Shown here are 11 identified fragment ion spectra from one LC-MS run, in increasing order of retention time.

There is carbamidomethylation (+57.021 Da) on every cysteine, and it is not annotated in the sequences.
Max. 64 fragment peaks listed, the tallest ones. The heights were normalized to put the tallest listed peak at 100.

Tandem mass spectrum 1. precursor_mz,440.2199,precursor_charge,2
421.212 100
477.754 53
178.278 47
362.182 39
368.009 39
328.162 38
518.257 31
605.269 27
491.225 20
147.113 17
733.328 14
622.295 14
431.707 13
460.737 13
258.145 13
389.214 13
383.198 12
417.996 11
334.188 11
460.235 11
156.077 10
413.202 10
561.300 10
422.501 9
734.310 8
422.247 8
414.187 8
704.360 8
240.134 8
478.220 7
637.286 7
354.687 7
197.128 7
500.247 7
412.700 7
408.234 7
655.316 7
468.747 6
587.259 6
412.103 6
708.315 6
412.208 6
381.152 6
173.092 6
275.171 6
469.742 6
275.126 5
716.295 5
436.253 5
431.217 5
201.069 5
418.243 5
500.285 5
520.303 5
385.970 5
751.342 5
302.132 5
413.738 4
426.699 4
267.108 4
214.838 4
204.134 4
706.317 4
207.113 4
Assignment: [-17.0265]-QLHENQK (secure)
Assignments:
147.11 → y1
197.13 → a2
207.11 → b2-H2O
258.15 → y2-NH3
275.17 → y2
328.16 → y5(2+)
334.19 → a3
362.18 → b3
381.15 → internal HEN
389.21 → y3
431.22 → p-H2O(2+)
431.71 → p-NH3(2+)
491.23 → b4
500.25 → y4-H2O
518.26 → y4
587.26 → b5-H2O
605.27 → b5
655.32 → y5
716.30 → b6-NH3
733.33 → b6

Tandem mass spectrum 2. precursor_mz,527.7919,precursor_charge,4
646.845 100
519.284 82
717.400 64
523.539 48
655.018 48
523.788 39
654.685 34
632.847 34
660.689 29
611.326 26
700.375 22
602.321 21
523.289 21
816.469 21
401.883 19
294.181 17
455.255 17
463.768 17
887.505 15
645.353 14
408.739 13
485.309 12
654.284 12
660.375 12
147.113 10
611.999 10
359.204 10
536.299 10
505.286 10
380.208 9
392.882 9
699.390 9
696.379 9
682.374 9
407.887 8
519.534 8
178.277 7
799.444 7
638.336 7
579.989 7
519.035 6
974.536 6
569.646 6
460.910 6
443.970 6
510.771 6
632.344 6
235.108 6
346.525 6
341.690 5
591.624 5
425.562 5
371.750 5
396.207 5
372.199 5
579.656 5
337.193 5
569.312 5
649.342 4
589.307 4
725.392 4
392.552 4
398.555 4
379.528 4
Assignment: GRSAPGRLNQPSAVGTRQQK (secure)
Assignments:
147.11 → y1
341.69 → b7(2+)
346.53 → b10(3+)
359.20 → y6(2+)
372.20 → b4
407.89 → b12(3+)
408.74 → y7(2+)
455.26 → b9(2+)
510.77 → b10-NH3(2+)
519.28 → b10(2+)
523.29 → p-H2O(4+)
523.54 → p-NH3(4+)
523.79 → p-NH3(4+) M+1
536.30 → y10(2+)
569.31 → b17(3+)
569.65 → b17(3+) M+1
579.66 → y16(3+)
579.99 → y16(3+) M+1
602.32 → b12-H2O(2+)
611.33 → b12(2+)
612.00 → b18(3+)
632.34 → y18(3+)
638.34 → b13-NH3(2+)
646.85 → b13(2+)
654.69 → b19(3+)
655.02 → b19(3+) M+1
660.38 → y5
682.37 → b7
696.38 → b14(2+)
699.39 → y6-H2O
700.38 → y6-NH3
717.40 → y6
799.44 → y7-NH3
816.47 → y7
887.51 → y8
974.54 → y9

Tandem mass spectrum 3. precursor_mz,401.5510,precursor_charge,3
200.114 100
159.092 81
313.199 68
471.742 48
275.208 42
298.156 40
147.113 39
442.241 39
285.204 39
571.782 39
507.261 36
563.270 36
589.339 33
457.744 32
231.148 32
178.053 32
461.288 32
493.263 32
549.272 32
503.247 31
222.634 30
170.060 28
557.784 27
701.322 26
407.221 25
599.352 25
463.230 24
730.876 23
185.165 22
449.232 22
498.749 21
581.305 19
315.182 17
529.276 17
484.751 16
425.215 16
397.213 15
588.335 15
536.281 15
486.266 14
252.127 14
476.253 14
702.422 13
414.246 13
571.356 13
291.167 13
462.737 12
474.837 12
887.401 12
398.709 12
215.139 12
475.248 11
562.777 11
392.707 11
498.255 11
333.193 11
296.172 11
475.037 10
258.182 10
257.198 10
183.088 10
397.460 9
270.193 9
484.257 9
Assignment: LRESLTPDGSK (probable)
Assignments:
147.11 → y1
252.13 → y5(2+)
270.19 → b2
291.17 → y3
476.25 → b9-H2O(2+)
486.27 → b4
503.25 → y5
536.28 → y10-H2O(2+)
571.36 → a5
599.35 → b5

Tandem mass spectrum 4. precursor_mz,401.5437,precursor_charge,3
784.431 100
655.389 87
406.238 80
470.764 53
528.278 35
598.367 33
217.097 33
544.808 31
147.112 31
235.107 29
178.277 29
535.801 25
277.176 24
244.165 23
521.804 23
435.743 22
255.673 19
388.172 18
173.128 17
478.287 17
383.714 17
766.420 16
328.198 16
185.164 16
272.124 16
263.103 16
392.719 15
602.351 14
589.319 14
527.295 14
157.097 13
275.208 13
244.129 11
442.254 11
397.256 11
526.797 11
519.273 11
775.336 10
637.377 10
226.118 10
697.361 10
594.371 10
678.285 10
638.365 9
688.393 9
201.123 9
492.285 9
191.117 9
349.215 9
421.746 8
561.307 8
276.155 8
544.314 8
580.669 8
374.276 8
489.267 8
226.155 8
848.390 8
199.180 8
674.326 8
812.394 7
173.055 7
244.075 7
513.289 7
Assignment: FDGVEGPRTPK (secure)
Assignments:
147.11 → y1
157.10 → internal GV
173.06 → internal DG
226.16 → y2-H2O
235.11 → a2
244.17 → y2
263.10 → b2
272.12 → internal DGV
328.20 → y6(2+)
383.71 → y7-H2O(2+)
392.72 → y7(2+)
442.25 → y8(2+)
470.76 → y9(2+)
519.27 → y10-H2O(2+)
528.28 → y10(2+)
598.37 → y5
637.38 → y6-H2O
638.37 → y6-NH3
655.39 → y6
766.42 → y7-H2O
784.43 → y7

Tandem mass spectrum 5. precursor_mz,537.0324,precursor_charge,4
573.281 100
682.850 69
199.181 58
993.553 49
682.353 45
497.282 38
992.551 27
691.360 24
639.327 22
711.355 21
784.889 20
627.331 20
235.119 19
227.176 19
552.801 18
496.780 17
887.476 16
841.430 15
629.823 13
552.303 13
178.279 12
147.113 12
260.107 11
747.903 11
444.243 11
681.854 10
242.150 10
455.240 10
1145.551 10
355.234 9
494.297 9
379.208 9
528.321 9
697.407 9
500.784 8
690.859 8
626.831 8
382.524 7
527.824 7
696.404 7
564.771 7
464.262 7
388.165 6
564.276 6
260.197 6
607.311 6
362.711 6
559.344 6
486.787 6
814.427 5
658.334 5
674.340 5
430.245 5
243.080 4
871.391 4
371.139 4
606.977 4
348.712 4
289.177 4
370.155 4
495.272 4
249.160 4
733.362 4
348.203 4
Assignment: TKPHLFYIPGRMCPATQK (probable)
Assignments:
147.11 → y1
289.18 → b5(2+)
348.20 → internal PHL
362.71 → b6(2+)
382.52 → y10(3+)
444.24 → b7(2+)
464.26 → b4
495.27 → internal PHLF
500.78 → b8(2+)
564.28 → y10-H2O(2+)
564.77 → y10-NH3(2+)
573.28 → y10(2+)
606.98 → y15(3+)
607.31 → y15(3+) M+1
629.82 → y11(2+)
639.33 → y16(3+)
658.33 → internal PHLFY
711.36 → y12(2+)
784.89 → y13(2+)
841.43 → y14(2+)
887.48 → b7
1145.55 → y10
Likely co-fragmented peptide: LLQMQPAQHGEIIK, 3+, precursor 535.96. Ions: b2 227.18, y2 260.20, b3 355.23, y5 559.34, y6 696.40, y9 992.55

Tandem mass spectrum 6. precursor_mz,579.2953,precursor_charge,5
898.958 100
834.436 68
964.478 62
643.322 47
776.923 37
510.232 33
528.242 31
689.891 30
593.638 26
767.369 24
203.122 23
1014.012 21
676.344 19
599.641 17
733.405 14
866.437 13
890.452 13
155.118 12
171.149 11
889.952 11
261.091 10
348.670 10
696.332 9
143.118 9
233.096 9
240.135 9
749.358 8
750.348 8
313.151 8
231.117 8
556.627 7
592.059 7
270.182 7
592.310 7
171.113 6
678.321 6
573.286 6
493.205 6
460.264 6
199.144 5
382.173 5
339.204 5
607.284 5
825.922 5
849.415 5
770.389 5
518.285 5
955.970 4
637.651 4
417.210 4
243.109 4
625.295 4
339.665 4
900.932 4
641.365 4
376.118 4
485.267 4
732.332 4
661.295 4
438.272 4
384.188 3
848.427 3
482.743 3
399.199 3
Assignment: EGVNQPAAVVMEDSSPHEALRCRVIK (probable)
Assignments:
143.12 → internal AV-CO
171.11 → internal AV
171.15 → internal VV-CO
199.14 → internal VV
203.12 → internal VM-CO
231.12 → internal VM
233.10 → internal ME-CO
240.14 → internal PAA
243.11 → internal NQ
261.09 → internal ME
270.18 → internal AVV
339.20 → internal PAAV
376.12 → internal MED
382.17 → b4-H2O
399.20 → internal GVNQ
438.27 → internal PAAVV
460.26 → y11(3+)
510.23 → b5-H2O
518.29 → y13(3+)
528.24 → b5
556.63 → y14(3+)
599.64 → y15(3+)
607.28 → b6-H2O
625.30 → b6
641.37 → y10(2+)
643.32 → y16(3+)
676.34 → y17(3+)
678.32 → b7-H2O
689.89 → y11(2+)
696.33 → b7
733.41 → y12(2+)
749.36 → b8-H2O
750.35 → b8-NH3
767.37 → b8
776.92 → y13(2+)
825.92 → y14-NH3(2+)
834.44 → y14(2+)
848.43 → b9-H2O
849.42 → b9-NH3
866.44 → b9
889.95 → y15-H2O(2+)
890.45 → y15-NH3(2+)
898.96 → y15(2+)
955.97 → y16-NH3(2+)
964.48 → y16(2+)
1014.01 → y17(2+)

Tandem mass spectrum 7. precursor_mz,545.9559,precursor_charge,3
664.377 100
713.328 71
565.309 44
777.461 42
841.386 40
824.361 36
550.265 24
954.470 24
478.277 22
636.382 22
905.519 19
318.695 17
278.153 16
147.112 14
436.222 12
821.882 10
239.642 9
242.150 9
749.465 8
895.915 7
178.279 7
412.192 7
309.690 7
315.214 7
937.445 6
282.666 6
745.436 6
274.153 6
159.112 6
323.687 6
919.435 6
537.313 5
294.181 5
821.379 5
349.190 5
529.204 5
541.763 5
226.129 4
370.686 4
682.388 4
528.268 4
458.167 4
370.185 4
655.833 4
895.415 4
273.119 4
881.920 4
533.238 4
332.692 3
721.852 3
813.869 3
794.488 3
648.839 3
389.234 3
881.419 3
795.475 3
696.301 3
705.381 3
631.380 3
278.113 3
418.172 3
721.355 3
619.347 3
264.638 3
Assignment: EPLRSVLQYNSAMK (secure)
Assignments:
147.11 → y1
239.64 → b4-H2O(2+)
242.15 → internal LQ
273.12 → internal NSA
278.11 → internal YN
278.15 → y2
332.69 → b6-H2O(2+)
349.19 → y3
389.23 → b7-H2O(2+)
412.19 → y7-H2O(2+)
436.22 → y4
478.28 → b4-H2O
533.24 → y5-NH3
550.27 → y5
565.31 → b5-H2O
648.84 → y11(2+)
664.38 → b6-H2O
682.39 → b6
696.30 → y6-NH3
705.38 → y12(2+)
713.33 → y6
777.46 → b7-H2O
795.48 → b7
824.36 → y7-NH3
841.39 → y7
905.52 → b8-H2O
937.45 → y8-NH3
954.47 → y8

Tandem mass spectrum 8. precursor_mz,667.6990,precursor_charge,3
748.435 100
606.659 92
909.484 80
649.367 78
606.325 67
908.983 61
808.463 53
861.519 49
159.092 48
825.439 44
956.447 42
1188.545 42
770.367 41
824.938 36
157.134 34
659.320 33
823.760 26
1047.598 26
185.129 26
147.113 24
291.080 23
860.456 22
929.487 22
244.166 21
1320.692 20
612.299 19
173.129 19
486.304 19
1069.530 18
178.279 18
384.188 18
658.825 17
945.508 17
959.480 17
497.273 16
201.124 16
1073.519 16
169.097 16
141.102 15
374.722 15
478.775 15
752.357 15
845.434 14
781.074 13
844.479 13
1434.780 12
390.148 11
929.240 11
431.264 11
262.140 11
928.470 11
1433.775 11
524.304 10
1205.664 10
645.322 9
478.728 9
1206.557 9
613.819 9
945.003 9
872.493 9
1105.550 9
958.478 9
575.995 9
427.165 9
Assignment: IAPASQIDSAWIVYNKPK (secure)
Assignments:
147.11 → y1
157.13 → a2
159.09 → W immonium
185.13 → b2
244.17 → y2
374.72 → y6(2+)
384.19 → internal PASQ
431.26 → y7(2+)
486.30 → y4
497.27 → internal PASQI
524.30 → y8(2+)
606.33 → y16(3+)
606.66 → y16(3+) M+1
612.30 → internal PASQID
649.37 → y5
748.44 → y6
824.94 → y14(2+)
825.44 → y14(2+) M+1
860.46 → y15(2+)
861.52 → y7
908.98 → y16(2+)
909.48 → y16(2+) M+1
1047.60 → y8
1205.66 → y10
1320.69 → y11
1433.78 → y12
1434.78 → y12 M+1

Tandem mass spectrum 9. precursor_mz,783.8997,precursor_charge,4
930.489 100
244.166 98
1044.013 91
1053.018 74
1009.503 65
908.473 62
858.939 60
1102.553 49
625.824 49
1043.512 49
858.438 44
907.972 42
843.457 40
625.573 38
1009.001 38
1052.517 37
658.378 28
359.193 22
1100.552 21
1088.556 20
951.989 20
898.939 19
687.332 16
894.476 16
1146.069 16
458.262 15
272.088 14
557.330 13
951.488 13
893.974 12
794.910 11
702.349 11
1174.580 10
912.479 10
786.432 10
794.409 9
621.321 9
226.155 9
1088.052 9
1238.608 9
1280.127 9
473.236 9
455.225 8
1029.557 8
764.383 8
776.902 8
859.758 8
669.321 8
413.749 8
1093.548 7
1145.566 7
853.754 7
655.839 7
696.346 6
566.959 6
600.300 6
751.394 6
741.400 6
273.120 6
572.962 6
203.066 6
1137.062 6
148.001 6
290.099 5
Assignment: IGQARNTLMDMRLSQVSDSVSGQTVVDPK (secure)
Assignments:
203.07 → internal SD
226.16 → y2-H2O
244.17 → y2
272.09 → internal SDS-H2O
273.12 → internal SGQ
290.10 → internal SDS
359.19 → y3
458.26 → y4
557.33 → y5
658.38 → y6
741.40 → b7
764.38 → y15-H2O(2+)
786.43 → y7
794.41 → b14(2+)
794.91 → b14(2+) M+1
843.46 → y8
858.44 → b15(2+)
858.94 → b15(2+) M+1
907.97 → b16(2+)
908.47 → b16(2+) M+1
912.48 → y9-H2O
930.49 → y9
951.49 → b17(2+)
951.99 → b17(2+) M+1
1009.00 → b18(2+)
1009.50 → b18(2+) M+1
1029.56 → y10
1043.51 → b19-H2O(2+)
1044.01 → b19-NH3(2+)
1052.52 → b19(2+)
1053.02 → b19(2+) M+1
1093.55 → b20-NH3(2+)
1100.55 → b10
1137.06 → b21-NH3(2+)
1145.57 → b21(2+)
1146.07 → b21(2+) M+1
1238.61 → y23-NH3(2+)
1280.13 → b24-NH3(2+)

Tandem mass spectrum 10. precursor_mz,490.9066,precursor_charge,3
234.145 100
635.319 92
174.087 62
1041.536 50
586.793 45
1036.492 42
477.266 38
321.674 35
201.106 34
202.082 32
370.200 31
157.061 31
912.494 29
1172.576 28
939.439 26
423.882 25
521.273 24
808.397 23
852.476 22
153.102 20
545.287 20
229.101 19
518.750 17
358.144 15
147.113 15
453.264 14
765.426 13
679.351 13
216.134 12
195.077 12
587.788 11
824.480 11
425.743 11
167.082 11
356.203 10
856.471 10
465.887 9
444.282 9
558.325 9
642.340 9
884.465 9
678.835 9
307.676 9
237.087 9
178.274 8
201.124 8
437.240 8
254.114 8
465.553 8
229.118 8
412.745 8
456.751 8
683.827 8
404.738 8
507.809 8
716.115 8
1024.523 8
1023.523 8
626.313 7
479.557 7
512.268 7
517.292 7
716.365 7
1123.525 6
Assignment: NSPMEFFRIDSK (secure)
Assignments:
147.11 → y1
174.09 → a2
201.11 → internal PM-CO
201.12 → internal ID-CO
202.08 → b2
216.13 → y2-H2O
229.10 → internal PM
229.12 → internal ID
234.15 → y2
358.14 → internal PME
423.88 → y10(3+)
456.75 → y7(2+)
512.27 → y8-H2O(2+)
521.27 → y8(2+)
586.79 → y9(2+)
626.31 → y10-H2O(2+)
635.32 → y10(2+)
678.84 → y11(2+)
765.43 → y6
912.49 → y7
1023.52 → y8-H2O
1024.52 → y8-H2O M+1
1041.54 → y8
1172.58 → y9

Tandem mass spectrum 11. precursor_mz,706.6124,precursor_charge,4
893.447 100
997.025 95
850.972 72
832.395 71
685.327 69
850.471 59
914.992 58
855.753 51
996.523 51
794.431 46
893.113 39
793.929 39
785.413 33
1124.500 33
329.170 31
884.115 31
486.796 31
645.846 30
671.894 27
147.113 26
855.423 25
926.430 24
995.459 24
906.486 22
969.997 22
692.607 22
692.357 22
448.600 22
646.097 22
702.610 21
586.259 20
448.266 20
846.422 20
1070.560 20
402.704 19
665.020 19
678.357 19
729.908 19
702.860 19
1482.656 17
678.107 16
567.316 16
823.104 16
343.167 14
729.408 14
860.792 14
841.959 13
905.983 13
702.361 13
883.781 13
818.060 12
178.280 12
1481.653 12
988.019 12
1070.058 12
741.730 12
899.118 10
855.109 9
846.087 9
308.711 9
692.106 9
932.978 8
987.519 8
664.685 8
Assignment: DEARNVFYELEDVRDIQDRSIIK (secure)
Assignments:
147.11 → y1
308.71 → y5(2+)
343.17 → b6(2+)
448.27 → y11(3+)
448.60 → y11(3+) M+1
486.80 → y8(2+)
567.32 → y14(3+)
586.26 → b5
664.69 → y16(3+)
671.89 → y11(2+)
685.33 → b6
702.36 → p-NH3(4+)
702.61 → p-NH3(4+) M+1
702.86 → p-NH3(4+) M+2
729.41 → y12(2+)
729.91 → y12(2+) M+1
785.41 → y13-NH3(2+)
793.93 → y13(2+)
794.43 → y13(2+) M+1
832.40 → b7
841.96 → y14-NH3(2+)
850.47 → y14(2+)
850.97 → y14(2+) M+1
855.42 → b21(3+)
855.75 → b21(3+) M+1
893.11 → b22(3+)
893.45 → b22(3+) M+1
905.98 → y15-H2O(2+)
906.49 → y15-NH3(2+)
914.99 → y15(2+)
926.43 → b15(2+)
987.52 → y16-H2O(2+)
988.02 → y16-NH3(2+)
995.46 → b8
996.52 → y16(2+)
997.03 → y16(2+) M+1
1070.06 → y17(2+)
1070.56 → y17(2+) M+1
1124.50 → b9
1481.65 → b12
1482.66 → b12 M+1

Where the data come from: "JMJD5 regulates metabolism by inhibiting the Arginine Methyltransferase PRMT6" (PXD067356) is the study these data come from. Organisms in this study: Homo sapiens and Mus musculus. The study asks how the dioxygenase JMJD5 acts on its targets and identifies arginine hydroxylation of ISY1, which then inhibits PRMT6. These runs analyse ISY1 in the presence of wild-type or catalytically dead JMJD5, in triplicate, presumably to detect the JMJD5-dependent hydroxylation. Proteins were digested with trypsin. Fragmentation was carried out by HCD, with Orbitrap Fusion Lumos as the instrument.